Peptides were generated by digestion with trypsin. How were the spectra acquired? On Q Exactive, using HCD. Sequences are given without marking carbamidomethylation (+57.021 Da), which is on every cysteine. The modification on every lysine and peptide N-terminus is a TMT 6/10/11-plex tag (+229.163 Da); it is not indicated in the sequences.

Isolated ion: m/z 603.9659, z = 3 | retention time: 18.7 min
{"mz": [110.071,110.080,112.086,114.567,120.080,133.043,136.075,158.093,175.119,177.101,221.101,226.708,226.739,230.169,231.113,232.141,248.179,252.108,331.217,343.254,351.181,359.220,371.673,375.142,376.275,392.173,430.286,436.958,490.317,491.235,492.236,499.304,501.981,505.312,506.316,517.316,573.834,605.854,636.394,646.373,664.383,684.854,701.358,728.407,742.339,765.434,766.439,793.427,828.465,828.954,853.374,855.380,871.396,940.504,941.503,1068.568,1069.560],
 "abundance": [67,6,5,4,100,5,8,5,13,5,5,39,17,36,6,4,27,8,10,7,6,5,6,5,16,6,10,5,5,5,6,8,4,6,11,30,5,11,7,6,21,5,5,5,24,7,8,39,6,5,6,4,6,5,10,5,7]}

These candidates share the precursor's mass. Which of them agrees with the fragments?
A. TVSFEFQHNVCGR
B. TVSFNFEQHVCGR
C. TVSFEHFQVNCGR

Candidate A.

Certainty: firm, 99%
Peak labels:
m/z 120.080: immonium F
m/z 110.071: immonium H
m/z 793.427: b5
m/z 230.169: cleaved tag
m/z 517.316: b3
m/z 742.339: y6
m/z 664.383: b4
m/z 175.119: y1
m/z 331.217: b1
m/z 430.286: b2
m/z 252.108: internal-HN
m/z 499.304: b3-H2O
m/z 765.434: a5
m/z 636.394: a4
m/z 1069.560: b7 isotope
m/z 351.181: internal-HNV
m/z 371.673: y6 2+
m/z 853.374: y7-NH3
m/z 392.173: y3
m/z 646.373: b4-H2O
m/z 940.504: b6
m/z 158.093: y1-NH3
m/z 1068.568: b7
m/z 491.235: y4
m/z 375.142: y3-NH3
m/z 701.358: b10-NH3 2+
m/z 133.043: immonium C(cam)
m/z 112.086: immonium R-NH3
m/z 232.141: y2